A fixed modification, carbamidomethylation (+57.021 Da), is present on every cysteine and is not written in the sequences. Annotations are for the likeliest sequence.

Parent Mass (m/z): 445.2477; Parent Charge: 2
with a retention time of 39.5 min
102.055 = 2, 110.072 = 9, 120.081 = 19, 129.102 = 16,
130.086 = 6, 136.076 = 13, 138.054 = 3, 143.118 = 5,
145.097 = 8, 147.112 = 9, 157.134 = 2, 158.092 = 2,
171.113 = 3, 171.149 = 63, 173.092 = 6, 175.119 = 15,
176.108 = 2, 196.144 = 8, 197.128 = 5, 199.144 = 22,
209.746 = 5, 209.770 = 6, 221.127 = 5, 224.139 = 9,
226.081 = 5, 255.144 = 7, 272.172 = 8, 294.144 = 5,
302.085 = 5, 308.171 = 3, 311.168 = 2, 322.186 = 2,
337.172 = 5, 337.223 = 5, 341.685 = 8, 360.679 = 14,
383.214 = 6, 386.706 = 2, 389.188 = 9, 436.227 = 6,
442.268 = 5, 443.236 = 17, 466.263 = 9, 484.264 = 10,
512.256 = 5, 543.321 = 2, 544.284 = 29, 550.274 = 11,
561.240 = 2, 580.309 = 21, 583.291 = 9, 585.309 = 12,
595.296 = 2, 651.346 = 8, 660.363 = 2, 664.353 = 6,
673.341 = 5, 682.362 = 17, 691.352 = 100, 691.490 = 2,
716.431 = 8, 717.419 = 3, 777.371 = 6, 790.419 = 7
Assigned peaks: 120.081 is immonium F | 158.092 is y1-NH3 | 171.149 is a2 | 175.119 is y1 | 199.144 is b2 | 255.144 is y2-NH3 | 272.172 is y2 | 337.172 is y6-H2O(2+) | 386.706 is y7-H2O(2+) | 443.236 is y4 | 544.284 is y5 | 673.341 is y6-H2O | 691.352 is y6 | 790.419 is y7
First choice: VVFTGNPR (confidence 0.99)
Modifications: none
Elemental formula: C40H64N12O11
Calculated monoisotopic mass: 888.4818 Da
Explained intensity: 48%
Bond coverage: 6 of 7
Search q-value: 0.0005
Neutral mass: 888.481 Da
Probable co-eluting peptide: LGHAFSMK/2 at m/z 445.73, with 147.112 is y1 | 171.113 is b2 | 308.171 is b3 | 512.256 is y4 | 583.291 is y5 | 777.371 is y7

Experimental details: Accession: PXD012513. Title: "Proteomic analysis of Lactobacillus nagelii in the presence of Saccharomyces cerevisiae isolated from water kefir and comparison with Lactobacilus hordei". Conditions of this sample: organism: Liquorilactobacillus hordei; strain: TMW 1.1822; material: whole culture cells; treatment: none (single culture); time: 10 hour; medium: water kefir medium. Proteins were cut into peptides with trypsin. Data were collected with HCD fragmentation on Q Exactive HF.